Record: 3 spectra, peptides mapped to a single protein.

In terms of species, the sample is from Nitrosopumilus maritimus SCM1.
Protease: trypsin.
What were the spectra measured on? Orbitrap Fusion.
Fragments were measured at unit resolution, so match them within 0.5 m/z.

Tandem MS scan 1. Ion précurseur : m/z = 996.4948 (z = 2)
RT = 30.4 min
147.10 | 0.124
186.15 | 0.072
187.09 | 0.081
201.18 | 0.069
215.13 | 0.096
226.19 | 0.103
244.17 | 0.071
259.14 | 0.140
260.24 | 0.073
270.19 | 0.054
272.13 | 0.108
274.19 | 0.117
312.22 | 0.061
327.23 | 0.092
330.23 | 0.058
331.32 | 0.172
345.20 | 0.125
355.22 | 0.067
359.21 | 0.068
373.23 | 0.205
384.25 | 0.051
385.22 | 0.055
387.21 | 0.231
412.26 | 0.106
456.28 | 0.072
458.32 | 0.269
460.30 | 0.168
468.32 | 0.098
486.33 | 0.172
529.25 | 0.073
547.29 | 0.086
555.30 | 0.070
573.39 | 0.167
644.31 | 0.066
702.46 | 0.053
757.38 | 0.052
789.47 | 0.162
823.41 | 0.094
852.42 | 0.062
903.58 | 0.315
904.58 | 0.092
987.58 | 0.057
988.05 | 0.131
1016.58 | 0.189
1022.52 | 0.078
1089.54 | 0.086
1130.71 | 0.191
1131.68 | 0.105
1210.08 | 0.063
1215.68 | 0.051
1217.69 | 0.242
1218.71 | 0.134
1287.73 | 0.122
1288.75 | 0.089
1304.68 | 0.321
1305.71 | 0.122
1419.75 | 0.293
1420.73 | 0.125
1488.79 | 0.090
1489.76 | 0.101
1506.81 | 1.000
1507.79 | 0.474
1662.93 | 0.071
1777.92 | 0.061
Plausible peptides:
1. ITDGVSDSSNLNSELEAIK [99%]
Marked peaks: [(1506.81, "y14"), (1507.79, "y14 iso1"), (1304.68, "y12"), (903.58, "y8"), (1419.75, "y13"), (458.32, "a5"), (1217.69, "y11"), (387.21, "b4"), (1130.71, "y10"), (1016.58, "y9"), (486.33, "b5"), (331.32, "y3"), (460.30, "y4"), (573.39, "y5 or b6"), (789.47, "y7"), (1218.71, "y11 iso1"), (1420.73, "y13 iso1"), (147.10, "y1"), (1287.73, "y12-NH3"), (1305.71, "y12 iso1"), (1131.68, "y10 iso1"), (1489.76, "y14-NH3"), (468.32, "b5-H2O"), (215.13, "b2"), (904.58, "y8 iso1"), (1488.79, "y14-H2O"), (1288.75, "y12-NH3 iso1"), (1089.54, "b11"), (187.09, "a2"), (260.24, "y2"), (1662.93, "y16"), (555.30, "b6-H2O"), (359.21, "a4"), (1777.92, "y17"), (312.22, "b3-H2O"), (330.23, "b3"), (987.58, "parent-H2O++"), (702.46, "y6"), (757.38, "b8-H2O")]

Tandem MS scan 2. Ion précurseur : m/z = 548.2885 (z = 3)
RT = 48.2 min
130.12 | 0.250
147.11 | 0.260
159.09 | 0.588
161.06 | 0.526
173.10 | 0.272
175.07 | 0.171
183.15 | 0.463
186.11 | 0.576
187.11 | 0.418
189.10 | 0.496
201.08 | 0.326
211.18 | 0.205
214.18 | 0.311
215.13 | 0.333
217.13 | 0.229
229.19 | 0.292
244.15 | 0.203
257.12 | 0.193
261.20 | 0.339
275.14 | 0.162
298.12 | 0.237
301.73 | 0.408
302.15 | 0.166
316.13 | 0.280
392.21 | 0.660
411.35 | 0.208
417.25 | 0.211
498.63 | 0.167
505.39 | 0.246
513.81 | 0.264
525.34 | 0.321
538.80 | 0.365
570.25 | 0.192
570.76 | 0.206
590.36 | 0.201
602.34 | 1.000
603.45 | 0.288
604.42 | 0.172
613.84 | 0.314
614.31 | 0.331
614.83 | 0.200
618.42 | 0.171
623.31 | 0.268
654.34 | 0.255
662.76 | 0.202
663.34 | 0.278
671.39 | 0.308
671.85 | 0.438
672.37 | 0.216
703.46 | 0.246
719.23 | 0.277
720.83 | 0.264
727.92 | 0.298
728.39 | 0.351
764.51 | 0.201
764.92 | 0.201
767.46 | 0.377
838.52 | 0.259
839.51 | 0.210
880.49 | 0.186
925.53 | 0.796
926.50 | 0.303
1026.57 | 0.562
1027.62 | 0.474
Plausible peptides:
1. GMIDSLTSALEHIQK [99%]
Marked peaks: [(925.53, "y8"), (1026.57, "y9"), (161.06, "a2"), (189.10, "b2"), (671.85, "y12++"), (767.46, "y6"), (728.39, "y13++"), (614.31, "y11++"), (525.34, "y4"), (926.50, "y8 iso1"), (513.81, "y9++"), (147.11, "y1"), (838.52, "y7"), (654.34, "y5"), (130.12, "y1-NH3"), (417.25, "b4"), (570.76, "y10++"), (302.15, "b3"), (275.14, "y2")]

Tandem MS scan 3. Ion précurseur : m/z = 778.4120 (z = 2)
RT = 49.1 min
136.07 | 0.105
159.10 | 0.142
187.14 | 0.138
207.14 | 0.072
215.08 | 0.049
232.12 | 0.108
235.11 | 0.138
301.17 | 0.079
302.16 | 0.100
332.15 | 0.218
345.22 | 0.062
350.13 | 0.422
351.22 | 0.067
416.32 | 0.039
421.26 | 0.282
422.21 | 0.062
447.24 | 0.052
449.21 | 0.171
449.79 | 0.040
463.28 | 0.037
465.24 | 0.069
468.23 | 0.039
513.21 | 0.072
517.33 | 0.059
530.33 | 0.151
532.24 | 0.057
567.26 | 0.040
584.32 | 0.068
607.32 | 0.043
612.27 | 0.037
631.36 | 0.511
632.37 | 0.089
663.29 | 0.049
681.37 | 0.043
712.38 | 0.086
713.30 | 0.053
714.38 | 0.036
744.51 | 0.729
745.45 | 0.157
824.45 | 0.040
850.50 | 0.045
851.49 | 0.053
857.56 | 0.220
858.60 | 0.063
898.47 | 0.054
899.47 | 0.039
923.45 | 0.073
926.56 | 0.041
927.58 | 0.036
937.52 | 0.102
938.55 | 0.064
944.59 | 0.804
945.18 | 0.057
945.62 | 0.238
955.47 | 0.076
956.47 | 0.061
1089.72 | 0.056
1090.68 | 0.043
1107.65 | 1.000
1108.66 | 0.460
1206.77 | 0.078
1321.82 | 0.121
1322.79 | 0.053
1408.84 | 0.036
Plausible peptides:
1. FSDVYSILTNAIGR [99%]
Marked peaks: [(1107.65, "y10"), (944.59, "y9"), (744.51, "y7"), (631.36, "y6"), (1108.66, "y10 iso1"), (350.13, "b3"), (421.26, "a4"), (857.56, "y8"), (332.15, "b3-H2O"), (449.21, "b4"), (745.45, "y7 iso1"), (530.33, "y5"), (235.11, "b2"), (1321.82, "y12"), (232.12, "y2"), (136.07, "immonium Y"), (632.37, "y6 iso1"), (1206.77, "y11"), (207.14, "a2"), (513.21, "y5-NH3"), (584.32, "a5"), (351.22, "b3 iso1"), (858.60, "y8 iso1"), (345.22, "y3"), (1089.72, "y10-H2O"), (1322.79, "y12 iso1"), (215.08, "y2-NH3"), (681.37, "b6-H2O"), (926.56, "y9-H2O"), (416.32, "y4"), (612.27, "b5"), (1408.84, "y13")]

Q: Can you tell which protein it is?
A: Chemotaxis protein (Nmar_0445, A9A5E2).

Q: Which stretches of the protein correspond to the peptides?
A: GMIDSLTSALEHIQK (68-82), ITDGVSDSSNLNSELEAIK (223-241), FSDVYSILTNAIGR (465-478).

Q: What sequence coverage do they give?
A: 9%, that is 48 of 509 residues.